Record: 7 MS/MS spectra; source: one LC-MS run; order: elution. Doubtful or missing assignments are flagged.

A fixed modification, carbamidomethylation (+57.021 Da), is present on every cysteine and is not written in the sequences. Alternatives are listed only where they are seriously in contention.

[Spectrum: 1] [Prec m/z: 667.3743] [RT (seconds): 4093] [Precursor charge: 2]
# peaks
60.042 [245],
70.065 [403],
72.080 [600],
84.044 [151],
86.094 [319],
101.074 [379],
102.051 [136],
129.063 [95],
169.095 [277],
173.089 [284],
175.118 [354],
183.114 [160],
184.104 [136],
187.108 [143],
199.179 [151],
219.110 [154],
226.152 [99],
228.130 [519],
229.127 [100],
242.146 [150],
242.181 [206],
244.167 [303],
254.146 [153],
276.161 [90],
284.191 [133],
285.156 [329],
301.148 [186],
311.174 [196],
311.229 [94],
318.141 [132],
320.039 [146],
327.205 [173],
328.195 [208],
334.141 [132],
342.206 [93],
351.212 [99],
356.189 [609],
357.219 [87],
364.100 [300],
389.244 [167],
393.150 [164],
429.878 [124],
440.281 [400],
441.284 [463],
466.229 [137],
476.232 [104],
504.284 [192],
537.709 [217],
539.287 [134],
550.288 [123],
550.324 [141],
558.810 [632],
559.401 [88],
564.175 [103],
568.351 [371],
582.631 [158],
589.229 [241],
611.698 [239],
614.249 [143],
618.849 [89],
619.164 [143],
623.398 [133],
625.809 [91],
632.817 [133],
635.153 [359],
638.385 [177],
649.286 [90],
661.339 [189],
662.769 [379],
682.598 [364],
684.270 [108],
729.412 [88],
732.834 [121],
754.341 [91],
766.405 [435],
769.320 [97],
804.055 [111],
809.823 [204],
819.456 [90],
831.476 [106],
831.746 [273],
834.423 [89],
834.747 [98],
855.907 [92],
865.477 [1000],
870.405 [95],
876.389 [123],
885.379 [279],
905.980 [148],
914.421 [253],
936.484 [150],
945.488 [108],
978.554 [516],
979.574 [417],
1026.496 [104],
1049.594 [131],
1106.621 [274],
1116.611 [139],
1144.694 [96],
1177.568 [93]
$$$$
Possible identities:
* GAVGALVVYD[Methyl]ISR, 85%
Mods: methylation on D10
Bonds covered: 7 of 12
Source protein: Ras-related protein RABA5c (L484_015836, W9RDQ1)
Observed mass: 1332.734 Da
Fragment matches:
72.080 → Imm-V
86.094 → Imm-L/I
175.118 → y1
228.130 → b3
285.156 → b4
328.195 → a5
356.189 → b5
357.219 → y3-H2O
504.284 → y4
550.324 → b7-H2O
568.351 → b7
766.405 → y6
865.477 → y7
978.554 → y8
1049.594 → y9
1106.621 → y10

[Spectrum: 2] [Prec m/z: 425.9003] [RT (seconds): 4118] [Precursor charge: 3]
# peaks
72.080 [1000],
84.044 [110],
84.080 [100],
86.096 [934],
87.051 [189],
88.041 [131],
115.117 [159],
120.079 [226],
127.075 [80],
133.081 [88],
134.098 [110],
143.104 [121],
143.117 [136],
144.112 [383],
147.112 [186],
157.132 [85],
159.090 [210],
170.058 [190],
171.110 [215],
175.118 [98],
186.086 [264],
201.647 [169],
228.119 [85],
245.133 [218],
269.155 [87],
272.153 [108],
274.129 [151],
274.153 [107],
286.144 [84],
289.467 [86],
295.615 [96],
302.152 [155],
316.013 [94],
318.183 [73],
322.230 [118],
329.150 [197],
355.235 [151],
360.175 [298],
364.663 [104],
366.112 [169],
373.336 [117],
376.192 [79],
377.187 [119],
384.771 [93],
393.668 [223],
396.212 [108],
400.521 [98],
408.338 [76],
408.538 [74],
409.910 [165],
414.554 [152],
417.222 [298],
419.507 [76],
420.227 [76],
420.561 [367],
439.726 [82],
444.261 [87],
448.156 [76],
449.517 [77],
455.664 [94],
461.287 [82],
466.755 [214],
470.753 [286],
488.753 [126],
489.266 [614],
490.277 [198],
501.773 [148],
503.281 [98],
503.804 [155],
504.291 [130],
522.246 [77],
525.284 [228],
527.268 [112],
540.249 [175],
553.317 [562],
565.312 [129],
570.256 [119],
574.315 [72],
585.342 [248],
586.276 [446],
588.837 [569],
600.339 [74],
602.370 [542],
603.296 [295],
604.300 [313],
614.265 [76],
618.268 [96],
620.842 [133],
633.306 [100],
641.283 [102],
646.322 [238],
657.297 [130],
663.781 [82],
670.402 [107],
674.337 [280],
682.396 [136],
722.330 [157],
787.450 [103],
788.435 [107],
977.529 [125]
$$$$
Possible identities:
* K[Carbamyl]FGLLANWQR, 50%
Observed mass: 1274.679 Da
Fragment matches:
84.044 → Imm-Q-NH3
86.096 → Imm-L/I
120.079 → Imm-F
144.112 → a1
159.090 → Imm-W
175.118 → y1
245.133 → y3++
302.152 → y4++
318.183 → internal-FGL
355.235 → internal-GLLA
376.192 → b3
420.227 → p-NH3+++
470.753 → y8-NH3++
489.266 → y3
585.342 → b5-NH3
586.276 → y4-NH3
602.370 → b5
603.296 → y4
674.337 → y5
787.450 → b7

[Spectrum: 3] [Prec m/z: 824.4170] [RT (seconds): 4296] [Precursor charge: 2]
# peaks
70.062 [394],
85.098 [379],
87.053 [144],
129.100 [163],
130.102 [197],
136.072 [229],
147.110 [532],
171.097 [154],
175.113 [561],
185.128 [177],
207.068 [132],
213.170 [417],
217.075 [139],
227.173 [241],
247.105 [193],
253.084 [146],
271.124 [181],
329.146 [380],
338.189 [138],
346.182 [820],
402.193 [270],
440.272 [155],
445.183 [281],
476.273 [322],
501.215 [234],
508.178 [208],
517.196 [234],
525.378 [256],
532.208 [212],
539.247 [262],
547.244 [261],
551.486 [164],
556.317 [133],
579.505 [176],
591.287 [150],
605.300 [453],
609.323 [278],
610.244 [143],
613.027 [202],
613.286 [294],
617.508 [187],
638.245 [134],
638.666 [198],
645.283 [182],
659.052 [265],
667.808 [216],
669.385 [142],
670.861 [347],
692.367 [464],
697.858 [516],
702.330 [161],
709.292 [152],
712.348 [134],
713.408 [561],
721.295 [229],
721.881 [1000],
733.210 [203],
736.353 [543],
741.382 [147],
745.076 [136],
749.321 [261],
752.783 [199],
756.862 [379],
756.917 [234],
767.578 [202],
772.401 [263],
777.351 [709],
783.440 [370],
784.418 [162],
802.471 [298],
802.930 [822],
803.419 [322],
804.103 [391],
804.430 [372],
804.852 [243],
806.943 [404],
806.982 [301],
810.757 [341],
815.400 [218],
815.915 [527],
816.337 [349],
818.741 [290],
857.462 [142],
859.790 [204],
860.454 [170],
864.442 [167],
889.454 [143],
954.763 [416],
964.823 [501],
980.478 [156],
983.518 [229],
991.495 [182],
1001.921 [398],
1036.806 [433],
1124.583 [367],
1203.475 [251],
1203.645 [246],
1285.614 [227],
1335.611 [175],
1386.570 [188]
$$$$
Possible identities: no peptide assigned
Observed mass: 1646.819 Da

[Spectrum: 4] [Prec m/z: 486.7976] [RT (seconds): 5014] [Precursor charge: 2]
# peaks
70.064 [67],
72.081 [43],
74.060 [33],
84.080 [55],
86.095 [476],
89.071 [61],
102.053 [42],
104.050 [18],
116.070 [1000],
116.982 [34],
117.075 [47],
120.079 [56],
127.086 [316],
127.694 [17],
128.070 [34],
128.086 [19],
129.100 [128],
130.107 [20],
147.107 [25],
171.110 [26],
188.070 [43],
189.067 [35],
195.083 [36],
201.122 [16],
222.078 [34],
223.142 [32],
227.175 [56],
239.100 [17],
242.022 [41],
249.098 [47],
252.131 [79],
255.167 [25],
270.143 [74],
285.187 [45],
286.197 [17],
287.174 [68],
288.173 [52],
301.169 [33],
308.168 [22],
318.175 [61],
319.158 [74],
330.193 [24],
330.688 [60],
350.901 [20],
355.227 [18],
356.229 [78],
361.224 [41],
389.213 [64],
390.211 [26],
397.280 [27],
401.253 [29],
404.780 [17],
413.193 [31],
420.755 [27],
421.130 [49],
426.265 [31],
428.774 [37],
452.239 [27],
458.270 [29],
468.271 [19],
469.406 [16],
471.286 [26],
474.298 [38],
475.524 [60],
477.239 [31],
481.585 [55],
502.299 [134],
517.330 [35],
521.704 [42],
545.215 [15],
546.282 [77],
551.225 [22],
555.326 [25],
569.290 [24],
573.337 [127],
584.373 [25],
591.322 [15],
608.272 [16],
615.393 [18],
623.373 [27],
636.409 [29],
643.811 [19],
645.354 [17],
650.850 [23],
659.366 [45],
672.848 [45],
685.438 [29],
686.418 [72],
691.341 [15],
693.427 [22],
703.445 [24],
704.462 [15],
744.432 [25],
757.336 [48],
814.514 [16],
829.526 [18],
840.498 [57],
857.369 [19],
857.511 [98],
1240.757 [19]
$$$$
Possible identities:
* FGLAIALK[Carbamyl]P, 90%
Mods: carbamylation on K8
Bonds covered: 6 of 8
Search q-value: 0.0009
Source protein: Mitochondrial outer membrane protein porin 2 (L484_009397, W9RIY9)
Observed mass: 971.581 Da
Fragment matches:
70.064 → Imm-P
86.095 → Imm-L/I
116.070 → y1
117.075 → y1 M+1
120.079 → Imm-F
171.110 → internal-GL
270.143 → y2-NH3
285.187 → internal-LK[Carbamyl]
287.174 → y2
318.175 → b3
356.229 → internal-ALK[Carbamyl]
389.213 → b4
420.755 → b8-NH3++
471.286 → y4
502.299 → b5
555.326 → b6-H2O
573.337 → b6
584.373 → y5
686.418 → b7
829.526 → a8
840.498 → b8-NH3
857.511 → b8

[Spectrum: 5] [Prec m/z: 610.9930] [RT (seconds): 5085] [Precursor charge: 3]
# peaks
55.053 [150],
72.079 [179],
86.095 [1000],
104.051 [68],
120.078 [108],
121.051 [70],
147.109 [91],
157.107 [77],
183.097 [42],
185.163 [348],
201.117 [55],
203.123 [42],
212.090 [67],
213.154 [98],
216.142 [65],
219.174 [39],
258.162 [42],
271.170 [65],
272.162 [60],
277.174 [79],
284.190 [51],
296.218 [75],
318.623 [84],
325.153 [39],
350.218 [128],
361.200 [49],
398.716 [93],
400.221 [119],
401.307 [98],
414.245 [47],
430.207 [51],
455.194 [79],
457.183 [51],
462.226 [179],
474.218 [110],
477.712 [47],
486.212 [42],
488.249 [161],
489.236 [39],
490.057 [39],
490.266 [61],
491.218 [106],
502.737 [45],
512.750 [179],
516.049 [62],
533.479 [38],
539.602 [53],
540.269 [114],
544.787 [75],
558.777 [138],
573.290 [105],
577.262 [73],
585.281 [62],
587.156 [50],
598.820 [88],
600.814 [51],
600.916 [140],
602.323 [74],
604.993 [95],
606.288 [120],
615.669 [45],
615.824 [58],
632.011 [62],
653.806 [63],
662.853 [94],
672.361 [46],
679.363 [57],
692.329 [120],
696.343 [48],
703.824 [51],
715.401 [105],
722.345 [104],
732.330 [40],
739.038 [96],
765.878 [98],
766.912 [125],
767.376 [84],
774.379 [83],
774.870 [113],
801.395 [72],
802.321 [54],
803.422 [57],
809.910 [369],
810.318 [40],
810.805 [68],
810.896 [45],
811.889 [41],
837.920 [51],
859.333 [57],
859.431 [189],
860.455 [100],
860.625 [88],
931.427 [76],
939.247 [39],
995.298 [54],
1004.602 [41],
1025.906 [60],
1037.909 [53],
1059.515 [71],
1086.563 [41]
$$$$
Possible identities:
* LVAELPEGGVLLLENAR plus a calcium ion in place of two protons (+37.947 Da), site not determined, 35%
Observed mass: 1829.957 Da
Fragment matches:
72.079 → Imm-V
86.095 → Imm-L/I
157.107 → y1-H2O
185.163 → a2
213.154 → b2
284.190 → b3
489.236 → y4
540.269 → y15+++
573.290 → y16+++
602.323 → y5
604.993 → p-H2O+++
715.401 → y6
765.878 → y14-NH3++
774.379 → y14++
801.395 → y15-NH3++
809.910 → y15++
859.431 → y16++

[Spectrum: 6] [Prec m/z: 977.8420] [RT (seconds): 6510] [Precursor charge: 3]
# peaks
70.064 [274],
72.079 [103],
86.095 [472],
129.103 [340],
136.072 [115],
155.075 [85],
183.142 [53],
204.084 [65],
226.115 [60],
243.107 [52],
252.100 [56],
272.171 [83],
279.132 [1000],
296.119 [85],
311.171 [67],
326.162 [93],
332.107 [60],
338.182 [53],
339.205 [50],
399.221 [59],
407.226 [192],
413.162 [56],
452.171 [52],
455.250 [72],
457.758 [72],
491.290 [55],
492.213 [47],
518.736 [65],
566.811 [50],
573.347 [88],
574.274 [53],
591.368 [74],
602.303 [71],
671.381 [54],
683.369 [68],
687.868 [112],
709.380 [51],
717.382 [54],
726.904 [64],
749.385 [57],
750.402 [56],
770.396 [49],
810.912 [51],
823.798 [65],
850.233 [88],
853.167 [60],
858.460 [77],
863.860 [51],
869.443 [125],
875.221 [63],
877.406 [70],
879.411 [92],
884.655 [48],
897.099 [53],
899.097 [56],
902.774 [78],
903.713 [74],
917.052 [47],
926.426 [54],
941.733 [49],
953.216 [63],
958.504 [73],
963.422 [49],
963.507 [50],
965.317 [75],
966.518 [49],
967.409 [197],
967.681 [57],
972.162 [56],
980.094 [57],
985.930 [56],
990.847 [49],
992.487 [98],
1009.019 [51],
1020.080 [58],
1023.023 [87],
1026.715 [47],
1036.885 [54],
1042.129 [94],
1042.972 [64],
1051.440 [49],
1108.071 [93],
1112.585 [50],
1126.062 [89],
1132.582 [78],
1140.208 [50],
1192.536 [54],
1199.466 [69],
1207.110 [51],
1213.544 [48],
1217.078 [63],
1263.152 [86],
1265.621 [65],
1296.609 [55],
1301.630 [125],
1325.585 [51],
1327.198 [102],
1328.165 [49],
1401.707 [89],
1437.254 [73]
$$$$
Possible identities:
* QVHILPIDDTIEGVTGNLFDAYLKPY, 85%
Mods: none
Bonds covered: 9 of 25
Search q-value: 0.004
Source protein: Cell division cycle protein 48-like protein (L484_014570, W9RIC2)
Observed mass: 2930.504 Da
Fragment matches:
70.064 → Imm-P
72.079 → Imm-V
86.095 → Imm-L/I
279.132 → y2
332.107 → internal-DDT
399.221 → internal-IEGV
407.226 → y3
566.811 → b10++
573.347 → b5-H2O
591.368 → b5
671.381 → b6-NH3
683.369 → y5
687.868 → b12++
770.396 → y14-H2O++
869.443 → y7
958.504 → b18++
972.162 → p-NH3+++
1023.023 → b19-H2O++
1112.585 → y9-NH3
1132.582 → b10
1263.152 → b23++
1327.198 → b24++
1401.707 → y12

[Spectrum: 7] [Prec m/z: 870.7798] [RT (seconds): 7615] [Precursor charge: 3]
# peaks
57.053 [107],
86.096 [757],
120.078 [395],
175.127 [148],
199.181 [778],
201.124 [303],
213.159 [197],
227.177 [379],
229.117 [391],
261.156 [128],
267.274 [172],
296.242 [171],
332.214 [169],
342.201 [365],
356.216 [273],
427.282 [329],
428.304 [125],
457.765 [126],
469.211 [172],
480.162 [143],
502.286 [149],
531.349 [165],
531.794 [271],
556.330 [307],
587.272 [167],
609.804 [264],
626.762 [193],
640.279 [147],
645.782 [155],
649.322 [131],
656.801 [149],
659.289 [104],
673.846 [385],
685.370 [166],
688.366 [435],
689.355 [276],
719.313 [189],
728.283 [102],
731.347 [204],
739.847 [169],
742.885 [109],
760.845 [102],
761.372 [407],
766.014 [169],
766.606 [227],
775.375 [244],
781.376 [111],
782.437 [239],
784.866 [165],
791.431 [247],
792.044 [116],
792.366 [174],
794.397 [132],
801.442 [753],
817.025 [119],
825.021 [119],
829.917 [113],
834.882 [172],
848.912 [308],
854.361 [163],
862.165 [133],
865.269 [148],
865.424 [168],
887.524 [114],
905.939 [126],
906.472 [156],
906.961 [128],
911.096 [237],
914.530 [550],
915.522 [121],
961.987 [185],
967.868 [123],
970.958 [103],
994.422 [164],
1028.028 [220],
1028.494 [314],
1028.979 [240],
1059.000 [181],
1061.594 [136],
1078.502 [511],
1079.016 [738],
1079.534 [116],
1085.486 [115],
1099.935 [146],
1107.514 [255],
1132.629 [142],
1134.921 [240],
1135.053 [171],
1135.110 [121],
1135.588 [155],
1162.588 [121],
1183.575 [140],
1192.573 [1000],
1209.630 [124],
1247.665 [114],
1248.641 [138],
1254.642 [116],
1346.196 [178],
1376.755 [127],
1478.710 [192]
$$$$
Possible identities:
* LLDITDEQTALQDAFLLADDVLR with a sodium ion in place of a proton (+21.982 Da) (unlocalised), 40%
Observed mass: 2609.318 Da
Fragment matches:
86.096 → Imm-L/I
120.078 → Imm-F
199.181 → a2
227.177 → b2
342.201 → b3
457.765 → y8++
556.330 → b5
688.366 → y6
801.442 → y7
914.530 → y8
1061.594 → y9
1132.629 → y10
1135.053 → y20++
1183.575 → y21-H2O++
1192.573 → y21++
1247.665 → y11
1478.710 → b13

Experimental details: The sample was taken from Morus alba. Experimental condition: material: suspension culture cells; extract: total protein, phenol extraction, tryptic digest. The peptides result from digestion with trypsin. Acquisition: CID on 6550 iFunnel Q-TOF LC/MS.